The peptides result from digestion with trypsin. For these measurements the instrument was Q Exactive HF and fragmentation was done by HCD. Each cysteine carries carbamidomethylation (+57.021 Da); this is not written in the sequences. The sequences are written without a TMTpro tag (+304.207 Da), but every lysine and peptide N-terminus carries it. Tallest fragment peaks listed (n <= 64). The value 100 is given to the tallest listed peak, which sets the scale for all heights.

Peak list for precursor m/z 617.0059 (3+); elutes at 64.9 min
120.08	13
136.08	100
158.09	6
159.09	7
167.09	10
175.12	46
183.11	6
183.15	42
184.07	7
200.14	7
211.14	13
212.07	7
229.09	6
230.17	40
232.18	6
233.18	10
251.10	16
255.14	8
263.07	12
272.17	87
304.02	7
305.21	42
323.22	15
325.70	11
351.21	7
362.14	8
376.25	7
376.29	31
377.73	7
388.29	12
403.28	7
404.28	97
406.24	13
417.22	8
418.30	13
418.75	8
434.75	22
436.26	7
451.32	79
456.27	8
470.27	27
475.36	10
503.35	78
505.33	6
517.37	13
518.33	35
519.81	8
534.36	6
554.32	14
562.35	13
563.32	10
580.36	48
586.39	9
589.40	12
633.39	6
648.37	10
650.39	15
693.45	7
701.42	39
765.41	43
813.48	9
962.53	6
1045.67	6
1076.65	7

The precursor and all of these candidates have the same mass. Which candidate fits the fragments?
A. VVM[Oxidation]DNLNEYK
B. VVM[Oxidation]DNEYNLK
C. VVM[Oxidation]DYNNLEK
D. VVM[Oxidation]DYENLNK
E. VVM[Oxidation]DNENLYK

C. Matches among the b and y ions: 5 for A, 5 for B, 7 for C, 5 for D and 5 for E.

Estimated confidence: 0.99
Peak labels: [(136.08, "imm. Y"), (229.09, "int NN"), (263.07, "int M[Oxidation]D"), (305.21, "intact tag"), (362.14, "int VM[Oxidation]D"), (376.29, "a_1"), (404.28, "b_1"), (451.32, "y_1"), (475.36, "a_2"), (503.35, "b_2"), (562.35, "y_2-H2O"), (580.36, "y_2"), (586.39, "b_3-CH4SO"), (650.39, "b_3"), (693.45, "y_3"), (701.42, "b_4-CH4SO"), (765.41, "b_4")]